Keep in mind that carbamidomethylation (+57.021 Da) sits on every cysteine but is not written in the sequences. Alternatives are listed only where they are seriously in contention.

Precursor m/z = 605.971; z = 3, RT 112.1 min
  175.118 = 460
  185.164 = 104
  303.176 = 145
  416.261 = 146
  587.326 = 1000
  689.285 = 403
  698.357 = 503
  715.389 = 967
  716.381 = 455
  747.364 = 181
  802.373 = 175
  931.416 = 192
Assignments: 175.118 y1, 303.176 y2, 416.261 y3, 587.326 y5, 715.389 y6, 689.285 b6, 802.373 b7, 931.416 b8, 698.357 y6-NH3
Top candidate: FPSQNDLEAVQGNIQR
Conf.: 99%
Mods: none
Theoretical neutral mass: 1814.8911 Da
Intensity explained: 84%
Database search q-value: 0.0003
Precursor neutral mass: 1814.891 Da
Order taken from the database: F1-D6, A9-V10, G12-N13

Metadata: Sample conditions: organism: Synechococcus sp; material: cells; medium: Aquil synthetic seawater. Digestion was done with trypsin. Spectrometer: Q Exactive.